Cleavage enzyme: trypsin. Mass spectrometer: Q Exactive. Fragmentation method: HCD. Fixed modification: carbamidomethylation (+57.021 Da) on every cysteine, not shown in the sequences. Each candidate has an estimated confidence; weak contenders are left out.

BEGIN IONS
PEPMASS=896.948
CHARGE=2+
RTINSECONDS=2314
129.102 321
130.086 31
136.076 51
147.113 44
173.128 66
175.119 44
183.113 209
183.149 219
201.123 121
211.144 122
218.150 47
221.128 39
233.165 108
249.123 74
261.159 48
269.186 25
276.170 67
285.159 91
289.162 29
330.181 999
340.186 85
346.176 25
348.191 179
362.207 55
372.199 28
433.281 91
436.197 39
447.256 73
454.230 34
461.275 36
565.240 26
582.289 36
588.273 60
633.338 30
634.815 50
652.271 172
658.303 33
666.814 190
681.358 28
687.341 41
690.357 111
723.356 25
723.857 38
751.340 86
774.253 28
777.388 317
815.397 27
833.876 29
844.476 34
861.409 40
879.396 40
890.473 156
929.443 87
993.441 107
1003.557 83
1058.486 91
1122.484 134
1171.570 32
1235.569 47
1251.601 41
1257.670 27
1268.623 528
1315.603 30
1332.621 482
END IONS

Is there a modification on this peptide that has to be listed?
Yes, modified as follows: oxidation on M13.

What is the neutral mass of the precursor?
First m/z − 1.00728, then × 2: 1791.881 Da.

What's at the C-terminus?
That is arginine (R).

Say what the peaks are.
y1 175.119 | y2 289.162 | y3 436.197 | y4 565.240 | y5 652.271 | y6 751.340 | y7 879.396 | y8 993.441 | y9 1122.484 | y10 1235.569 | y11 1332.621 | y11++ 666.814 | y12++ 723.356 | b2 201.123 | b3 348.191 | b4 461.275 | y3-CH4SO 372.199 | y5-CH4SO 588.273 | y6-CH4SO 687.341 | y7-CH4SO 815.397 | y8-CH4SO 929.443 | y9-CH4SO 1058.486 | y10-CH4SO 1171.570 | y11-CH4SO 1268.623 | y11-NH3 1315.603 | y11-CH4SO++ 634.815 | y11-NH3++ 658.303 | b2-H2O 183.113 | b3-H2O 330.181 | a2 173.128 | a4 433.281 | int LP-CO 183.149 | int LP 211.144 | int TF-CO 221.128 | int FL-CO 233.165 | int TF 249.123 | int FL 261.159 | int PIE 340.186 | int TFL 362.207 | int PIEN 454.230 | int PIENQ 582.289 | int PIENQV 681.358 | y12++ M+1 723.857

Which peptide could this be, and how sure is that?
VTFLPIENQVSEM[Oxidation]NR - 0.99

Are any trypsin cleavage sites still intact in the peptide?
No missed sites.

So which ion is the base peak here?
m/z 330.181 is due to b3-H2O, that is, the first 3 residues (VTF), charge 1+ after loss of water.